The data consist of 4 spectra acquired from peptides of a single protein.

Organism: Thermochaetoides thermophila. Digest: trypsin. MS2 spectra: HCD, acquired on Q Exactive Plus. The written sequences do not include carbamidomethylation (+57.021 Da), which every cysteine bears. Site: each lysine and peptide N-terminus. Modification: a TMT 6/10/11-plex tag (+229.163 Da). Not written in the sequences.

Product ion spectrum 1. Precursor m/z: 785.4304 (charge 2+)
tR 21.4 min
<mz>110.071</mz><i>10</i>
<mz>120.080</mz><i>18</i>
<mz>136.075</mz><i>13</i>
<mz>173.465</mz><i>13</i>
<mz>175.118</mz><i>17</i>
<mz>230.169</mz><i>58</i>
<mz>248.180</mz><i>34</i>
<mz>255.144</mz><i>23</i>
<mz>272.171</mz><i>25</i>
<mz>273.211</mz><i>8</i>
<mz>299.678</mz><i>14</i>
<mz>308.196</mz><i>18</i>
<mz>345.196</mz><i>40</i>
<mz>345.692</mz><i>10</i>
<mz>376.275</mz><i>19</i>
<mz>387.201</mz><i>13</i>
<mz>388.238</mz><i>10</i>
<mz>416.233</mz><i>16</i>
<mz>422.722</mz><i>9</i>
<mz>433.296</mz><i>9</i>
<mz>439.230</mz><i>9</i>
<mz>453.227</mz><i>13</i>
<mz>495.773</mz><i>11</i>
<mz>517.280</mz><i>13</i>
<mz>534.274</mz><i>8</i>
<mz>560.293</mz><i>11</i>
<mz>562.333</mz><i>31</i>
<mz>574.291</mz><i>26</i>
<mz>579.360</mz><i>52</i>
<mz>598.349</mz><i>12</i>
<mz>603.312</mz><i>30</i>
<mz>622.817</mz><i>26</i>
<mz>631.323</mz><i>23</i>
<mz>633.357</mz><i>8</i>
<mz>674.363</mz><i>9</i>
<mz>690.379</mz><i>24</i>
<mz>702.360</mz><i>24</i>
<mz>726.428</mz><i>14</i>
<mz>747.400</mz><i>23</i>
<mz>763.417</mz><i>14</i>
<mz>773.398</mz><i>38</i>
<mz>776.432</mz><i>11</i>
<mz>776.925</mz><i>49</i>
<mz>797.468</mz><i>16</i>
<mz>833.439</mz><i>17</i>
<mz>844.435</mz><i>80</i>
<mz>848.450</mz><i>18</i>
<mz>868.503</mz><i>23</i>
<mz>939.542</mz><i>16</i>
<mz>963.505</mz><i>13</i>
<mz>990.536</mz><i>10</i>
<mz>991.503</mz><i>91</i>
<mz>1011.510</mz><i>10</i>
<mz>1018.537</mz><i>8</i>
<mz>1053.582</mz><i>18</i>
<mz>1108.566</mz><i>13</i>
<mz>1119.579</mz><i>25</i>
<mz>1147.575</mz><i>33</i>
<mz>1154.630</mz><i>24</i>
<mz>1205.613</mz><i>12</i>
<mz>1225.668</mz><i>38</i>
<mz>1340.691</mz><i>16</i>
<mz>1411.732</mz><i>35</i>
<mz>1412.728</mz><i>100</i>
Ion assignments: 120.080 [F immonium] | 175.118 [y1] | 230.169 [tag ion] | 255.144 [y2-NH3] | 272.171 [y2] | 308.196 [internal PPI] | 345.196 [b1] | 387.201 [internal AAFP] | 388.238 [a2] | 416.233 [b2] | 517.280 [b3] | 562.333 [y5-NH3] | 579.360 [y5] | 631.323 [b4] | 674.363 [a5] | 702.360 [b5] | 726.428 [y6] | 773.398 [b6] | 776.432 [precursor-H2O++] | 776.925 [precursor-NH3++] | 797.468 [y7] | 844.435 [b7] | 868.503 [y8] | 939.542 [y9] | 963.505 [a8] | 991.503 [b8] | 1053.582 [y10] | 1154.630 [y11] | 1225.668 [y12]
Likeliest peptide: DATNAAAFPPIPR
Reliability: almost certain
Also possible: none in contention

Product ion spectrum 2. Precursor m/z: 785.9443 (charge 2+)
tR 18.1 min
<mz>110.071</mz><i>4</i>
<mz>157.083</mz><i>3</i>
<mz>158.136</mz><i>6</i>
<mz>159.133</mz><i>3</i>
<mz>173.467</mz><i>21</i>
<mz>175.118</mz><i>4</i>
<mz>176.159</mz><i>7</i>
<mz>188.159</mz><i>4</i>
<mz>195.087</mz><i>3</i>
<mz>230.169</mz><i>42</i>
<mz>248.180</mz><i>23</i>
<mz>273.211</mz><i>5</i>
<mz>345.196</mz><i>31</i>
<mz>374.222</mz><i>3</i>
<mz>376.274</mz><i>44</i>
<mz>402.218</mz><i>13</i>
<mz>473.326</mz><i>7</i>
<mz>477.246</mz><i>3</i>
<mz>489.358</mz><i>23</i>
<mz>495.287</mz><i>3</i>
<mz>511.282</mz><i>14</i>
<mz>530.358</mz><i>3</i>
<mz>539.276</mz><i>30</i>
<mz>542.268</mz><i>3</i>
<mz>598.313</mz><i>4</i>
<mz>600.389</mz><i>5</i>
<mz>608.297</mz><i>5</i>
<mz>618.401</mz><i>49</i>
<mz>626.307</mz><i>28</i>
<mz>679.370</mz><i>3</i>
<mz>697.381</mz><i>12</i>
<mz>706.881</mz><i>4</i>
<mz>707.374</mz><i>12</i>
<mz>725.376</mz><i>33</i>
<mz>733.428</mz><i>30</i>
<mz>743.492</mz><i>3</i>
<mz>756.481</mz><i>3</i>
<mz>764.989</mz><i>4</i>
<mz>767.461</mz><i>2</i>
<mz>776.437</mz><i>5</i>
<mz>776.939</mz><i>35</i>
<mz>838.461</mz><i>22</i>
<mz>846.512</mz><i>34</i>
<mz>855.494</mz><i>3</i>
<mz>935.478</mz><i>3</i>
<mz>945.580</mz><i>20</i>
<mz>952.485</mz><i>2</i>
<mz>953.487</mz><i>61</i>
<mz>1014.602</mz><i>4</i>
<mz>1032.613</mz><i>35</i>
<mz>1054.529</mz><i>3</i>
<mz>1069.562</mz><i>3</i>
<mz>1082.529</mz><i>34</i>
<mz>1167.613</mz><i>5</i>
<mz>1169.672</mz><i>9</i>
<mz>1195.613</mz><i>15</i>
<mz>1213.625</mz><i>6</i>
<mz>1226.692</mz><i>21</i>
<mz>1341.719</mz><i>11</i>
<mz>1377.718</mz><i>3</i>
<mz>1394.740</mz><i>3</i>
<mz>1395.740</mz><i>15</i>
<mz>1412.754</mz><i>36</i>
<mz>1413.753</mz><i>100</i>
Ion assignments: 110.071 [H immonium] | 195.087 [internal GH] | 230.169 [tag ion] | 345.196 [b1] | 374.222 [a2] | 376.274 [y1] | 402.218 [b2] | 477.246 [b7++] | 489.358 [y2] | 511.282 [a3] | 539.276 [b3] | 598.313 [b9++] | 600.389 [y3-H2O] | 608.297 [b4-H2O] | 618.401 [y3] | 626.307 [b4] | 697.381 [a5] | 725.376 [b5] | 733.428 [y4] | 776.939 [precursor-H2O++] | 838.461 [b6] | 846.512 [y5] | 935.478 [b7-H2O] | 945.580 [y6] | 953.487 [b7] | 1014.602 [y7-H2O] | 1032.613 [y7] | 1054.529 [a8] | 1082.529 [b8] | 1167.613 [a9] | 1169.672 [y8] | 1195.613 [b9] | 1226.692 [y9]
Likeliest peptide: DGHSVIDEIK
Reliability: almost certain
Also possible: none in contention

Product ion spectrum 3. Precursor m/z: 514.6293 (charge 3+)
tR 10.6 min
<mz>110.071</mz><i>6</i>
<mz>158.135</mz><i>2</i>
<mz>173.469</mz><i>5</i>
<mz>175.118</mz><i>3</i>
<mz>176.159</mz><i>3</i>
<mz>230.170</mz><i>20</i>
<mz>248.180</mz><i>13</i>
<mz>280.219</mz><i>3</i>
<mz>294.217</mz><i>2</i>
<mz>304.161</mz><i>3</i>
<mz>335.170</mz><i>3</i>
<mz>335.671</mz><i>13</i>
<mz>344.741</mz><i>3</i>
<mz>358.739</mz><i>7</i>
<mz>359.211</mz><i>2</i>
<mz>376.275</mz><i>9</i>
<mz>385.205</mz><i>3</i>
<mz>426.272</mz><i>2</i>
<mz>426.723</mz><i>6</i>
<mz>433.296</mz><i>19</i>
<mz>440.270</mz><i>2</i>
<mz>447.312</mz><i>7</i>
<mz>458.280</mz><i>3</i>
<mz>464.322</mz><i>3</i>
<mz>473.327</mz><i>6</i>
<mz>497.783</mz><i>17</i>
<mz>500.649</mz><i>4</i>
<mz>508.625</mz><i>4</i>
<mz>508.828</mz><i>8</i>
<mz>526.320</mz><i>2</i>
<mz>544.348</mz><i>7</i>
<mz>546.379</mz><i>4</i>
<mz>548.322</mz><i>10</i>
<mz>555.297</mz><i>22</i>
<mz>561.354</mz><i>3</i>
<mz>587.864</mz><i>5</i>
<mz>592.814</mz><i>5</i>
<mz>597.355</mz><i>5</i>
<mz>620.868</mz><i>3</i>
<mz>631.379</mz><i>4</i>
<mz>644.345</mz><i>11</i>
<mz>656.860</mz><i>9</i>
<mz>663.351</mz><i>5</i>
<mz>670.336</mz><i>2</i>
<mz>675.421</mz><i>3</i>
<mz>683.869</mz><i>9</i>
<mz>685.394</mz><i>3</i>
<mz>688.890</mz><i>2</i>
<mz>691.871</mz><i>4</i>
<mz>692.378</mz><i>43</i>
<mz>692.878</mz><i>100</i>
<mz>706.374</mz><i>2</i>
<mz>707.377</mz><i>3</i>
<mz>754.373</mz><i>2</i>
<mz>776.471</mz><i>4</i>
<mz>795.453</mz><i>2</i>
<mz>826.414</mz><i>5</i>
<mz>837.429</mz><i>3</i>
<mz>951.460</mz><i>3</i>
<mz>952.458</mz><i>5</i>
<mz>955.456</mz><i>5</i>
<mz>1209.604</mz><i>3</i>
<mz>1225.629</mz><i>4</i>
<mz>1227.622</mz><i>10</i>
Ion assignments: 230.170 [tag ion] | 294.217 [b1++] | 358.739 [b2++] | 376.275 [y1] | 433.296 [y2] | 440.270 [b3++] | 497.783 [b4++] | 508.625 [precursor-H2O+++] | 548.322 [y3] | 555.297 [b5++] | 663.351 [y4] | 826.414 [y5] | 955.456 [y6]
Likeliest peptide: KEYDDGK
Reliability: almost certain
Also possible: none in contention

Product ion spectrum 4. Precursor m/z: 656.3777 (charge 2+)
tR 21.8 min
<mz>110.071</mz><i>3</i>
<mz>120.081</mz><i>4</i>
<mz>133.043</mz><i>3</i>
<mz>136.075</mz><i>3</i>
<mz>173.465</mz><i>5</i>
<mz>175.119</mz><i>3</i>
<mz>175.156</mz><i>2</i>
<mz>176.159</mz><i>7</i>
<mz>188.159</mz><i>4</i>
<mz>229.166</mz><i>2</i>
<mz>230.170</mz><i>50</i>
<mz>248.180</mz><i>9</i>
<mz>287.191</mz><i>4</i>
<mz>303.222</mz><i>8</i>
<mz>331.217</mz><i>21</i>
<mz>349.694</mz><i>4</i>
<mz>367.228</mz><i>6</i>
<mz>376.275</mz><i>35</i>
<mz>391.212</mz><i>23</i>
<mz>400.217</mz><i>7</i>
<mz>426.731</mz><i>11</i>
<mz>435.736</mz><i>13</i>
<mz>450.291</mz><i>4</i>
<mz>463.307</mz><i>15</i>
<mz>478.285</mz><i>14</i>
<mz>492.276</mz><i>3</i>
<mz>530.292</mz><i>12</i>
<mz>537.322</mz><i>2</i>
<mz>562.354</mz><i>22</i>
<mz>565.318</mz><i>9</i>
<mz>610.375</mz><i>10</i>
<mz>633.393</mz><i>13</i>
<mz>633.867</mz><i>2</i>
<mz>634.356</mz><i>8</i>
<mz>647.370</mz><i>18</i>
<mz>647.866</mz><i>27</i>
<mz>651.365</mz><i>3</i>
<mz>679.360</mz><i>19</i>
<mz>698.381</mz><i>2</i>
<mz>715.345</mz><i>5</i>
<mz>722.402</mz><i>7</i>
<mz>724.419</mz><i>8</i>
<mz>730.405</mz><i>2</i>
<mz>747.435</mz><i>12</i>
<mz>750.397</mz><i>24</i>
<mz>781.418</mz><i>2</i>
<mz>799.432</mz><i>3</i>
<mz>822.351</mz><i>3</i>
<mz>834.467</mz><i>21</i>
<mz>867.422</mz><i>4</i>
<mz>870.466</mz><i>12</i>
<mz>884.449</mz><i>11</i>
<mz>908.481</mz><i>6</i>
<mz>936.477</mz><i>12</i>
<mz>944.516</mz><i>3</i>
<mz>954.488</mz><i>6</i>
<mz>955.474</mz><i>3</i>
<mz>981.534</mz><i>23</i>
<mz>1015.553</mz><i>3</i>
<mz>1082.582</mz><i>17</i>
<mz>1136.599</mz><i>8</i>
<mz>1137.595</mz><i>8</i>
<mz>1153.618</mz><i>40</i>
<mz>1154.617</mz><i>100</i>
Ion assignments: 120.081 [F immonium] | 230.170 [tag ion] | 303.222 [a1] | 331.217 [b1] | 376.275 [y1] | 450.291 [a2] | 478.285 [b2] | 537.322 [a3] | 562.354 [y2] | 565.318 [b3] | 633.393 [y3] | 647.370 [precursor-H2O++] | 647.866 [precursor-NH3++] | 651.365 [a4] | 679.360 [b4] | 722.402 [a5] | 730.405 [y4-NH3] | 747.435 [y4] | 750.397 [b5] | 834.467 [y5] | 908.481 [a6] | 936.477 [b6] | 981.534 [y6]
Likeliest peptide: TFSNAWK
Reliability: almost certain
Also possible: none in contention

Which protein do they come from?
Uncharacterized protein (CTHT_0070440, G0SHL3, Chaetomium thermophilum).

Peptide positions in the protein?
DGHSVIDEIK (315-324), TFSNAWK (375-381), DATNAAAFPPIPR (382-394), KEYDDGK (425-431).

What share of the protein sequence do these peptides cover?
Coverage: 37 of 497 residues, 7%.